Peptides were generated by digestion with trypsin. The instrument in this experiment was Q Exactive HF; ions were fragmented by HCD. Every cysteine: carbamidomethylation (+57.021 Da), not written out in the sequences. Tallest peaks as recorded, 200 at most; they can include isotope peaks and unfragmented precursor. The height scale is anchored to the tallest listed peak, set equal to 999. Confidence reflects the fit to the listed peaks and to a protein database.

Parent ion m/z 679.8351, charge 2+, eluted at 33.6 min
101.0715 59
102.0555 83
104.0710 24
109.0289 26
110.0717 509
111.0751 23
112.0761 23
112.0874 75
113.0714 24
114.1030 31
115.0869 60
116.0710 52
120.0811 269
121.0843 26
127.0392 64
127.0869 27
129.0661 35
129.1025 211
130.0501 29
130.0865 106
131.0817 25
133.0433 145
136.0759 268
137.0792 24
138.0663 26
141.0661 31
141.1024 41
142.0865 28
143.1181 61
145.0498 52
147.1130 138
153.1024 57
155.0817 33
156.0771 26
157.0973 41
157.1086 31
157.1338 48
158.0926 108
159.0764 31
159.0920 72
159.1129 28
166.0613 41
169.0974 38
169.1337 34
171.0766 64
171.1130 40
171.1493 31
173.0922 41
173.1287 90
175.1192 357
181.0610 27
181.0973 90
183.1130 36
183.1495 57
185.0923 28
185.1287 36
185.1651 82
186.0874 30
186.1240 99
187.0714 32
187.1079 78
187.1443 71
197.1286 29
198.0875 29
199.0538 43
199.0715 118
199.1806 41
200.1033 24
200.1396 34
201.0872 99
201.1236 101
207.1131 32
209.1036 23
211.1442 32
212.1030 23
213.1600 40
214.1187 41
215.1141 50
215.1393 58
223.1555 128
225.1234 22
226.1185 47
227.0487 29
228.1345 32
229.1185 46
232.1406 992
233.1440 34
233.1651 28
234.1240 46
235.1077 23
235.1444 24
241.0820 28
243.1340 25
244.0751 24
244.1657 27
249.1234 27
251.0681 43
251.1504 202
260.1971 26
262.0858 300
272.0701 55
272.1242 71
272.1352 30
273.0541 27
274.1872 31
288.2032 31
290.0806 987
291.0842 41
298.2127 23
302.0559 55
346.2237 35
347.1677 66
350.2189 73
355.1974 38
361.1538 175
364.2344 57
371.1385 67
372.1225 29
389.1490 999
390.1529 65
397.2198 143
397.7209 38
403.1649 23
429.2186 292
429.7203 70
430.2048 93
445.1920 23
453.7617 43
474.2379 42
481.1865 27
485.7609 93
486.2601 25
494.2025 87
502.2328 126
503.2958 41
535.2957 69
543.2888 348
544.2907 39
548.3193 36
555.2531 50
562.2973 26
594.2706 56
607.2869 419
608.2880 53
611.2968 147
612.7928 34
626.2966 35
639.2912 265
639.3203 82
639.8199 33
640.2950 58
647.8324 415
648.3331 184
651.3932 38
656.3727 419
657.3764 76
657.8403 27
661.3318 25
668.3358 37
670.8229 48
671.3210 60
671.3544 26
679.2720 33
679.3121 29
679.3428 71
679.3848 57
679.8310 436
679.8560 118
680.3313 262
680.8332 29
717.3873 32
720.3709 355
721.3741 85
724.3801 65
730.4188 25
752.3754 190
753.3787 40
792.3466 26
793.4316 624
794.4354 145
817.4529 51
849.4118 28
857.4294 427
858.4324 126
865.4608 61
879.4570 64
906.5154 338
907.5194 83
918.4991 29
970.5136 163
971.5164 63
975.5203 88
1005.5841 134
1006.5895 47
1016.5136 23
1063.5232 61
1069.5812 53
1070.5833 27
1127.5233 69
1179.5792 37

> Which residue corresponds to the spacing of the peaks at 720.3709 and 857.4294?
Delta = 137.0585; match: histidine (H) (residue mass 137.0589).

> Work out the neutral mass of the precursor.
It comes to 1357.656 Da, via (m/z − 1.00728) × 2.

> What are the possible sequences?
{"CEVLHILM[+15.9949]DGR": "99%"}

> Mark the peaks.
102.0555 -> imm(E); 110.0717 -> imm(H); 111.0751 -> imm(H) isotope; 112.0874 -> imm(R-NH3); 133.0433 -> a1; 157.1086 -> y1-H2O; 158.0926 -> y1-NH3; 175.1192 -> y1; 185.1651 -> internal-VL-CO; 201.1236 -> internal-EV-CO; 213.1600 -> internal-VL; 215.1141 -> y2-NH3; 223.1555 -> internal-LH-CO; 229.1185 -> internal-EV; 232.1406 -> y2; 233.1440 -> y2 isotope; 251.1504 -> internal-LH; 262.0858 -> a2; 272.0701 -> b2-H2O; 290.0806 -> b2; 291.0842 -> b2 isotope; 347.1677 -> y3; 350.2189 -> internal-VLH; 361.1538 -> a3; 364.2344 -> internal-LHI; 371.1385 -> b3-H2O; 389.1490 -> b3; 390.1529 -> b3 isotope; 397.2198 -> y7-CH4SO++; 397.7209 -> y7-CH4SO++ isotope; 429.2186 -> y7++; 429.7203 -> y7++ isotope; 430.2048 -> y4-CH4SO; 453.7617 -> y8-CH4SO++; 474.2379 -> a4; 485.7609 -> y8++; 486.2601 -> y8++ isotope; 494.2025 -> y4; 502.2328 -> b4; 503.2958 -> y9-CH4SO++; 535.2957 -> y9++; 543.2888 -> y5-CH4SO; 544.2907 -> y5-CH4SO isotope; 607.2869 -> y5; 608.2880 -> y5 isotope; 611.2968 -> a5; 639.2912 -> b5; 640.2950 -> b5 isotope; 647.8324 -> precursor-CH4SO++; 648.3331 -> precursor-CH4SO++ isotope; 656.3727 -> y6-CH4SO; 657.3764 -> y6-CH4SO isotope; 670.8229 -> precursor-H2O++; 671.3210 -> precursor-NH3++; 679.8310 -> precursor++; 680.3313 -> precursor++ isotope; 680.8332 -> precursor++ 2nd isotope; 720.3709 -> y6; 721.3741 -> y6 isotope; 724.3801 -> a6; 752.3754 -> b6; 753.3787 -> b6 isotope; 793.4316 -> y7-CH4SO; 794.4354 -> y7-CH4SO isotope; 857.4294 -> y7; 858.4324 -> y7 isotope; 865.4608 -> b7; 906.5154 -> y8-CH4SO; 907.5194 -> y8-CH4SO isotope; 970.5136 -> y8; 971.5164 -> y8 isotope; 1005.5841 -> y9-CH4SO; 1006.5895 -> y9-CH4SO isotope; 1063.5232 -> b9-CH4SO; 1069.5812 -> y9; 1070.5833 -> y9 isotope; 1127.5233 -> b9

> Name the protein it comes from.
Bifunctional inhibitor/plant lipid transfer protein/seed storage helical domain-containing protein (CFC21_058462, A0A9R1KDG4, Triticum aestivum), residues 78 to 88; it is shared, with other genes numbering 2.

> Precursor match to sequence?
Using the theoretical m/z of 679.8314, one obtains an error of +5.4 ppm.

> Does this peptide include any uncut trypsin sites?
No, none.

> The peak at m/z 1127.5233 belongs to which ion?
m/z: 1127.5233 | Ion: b9 | Description: the first 9 residues (CEVLHILMD), charge 1+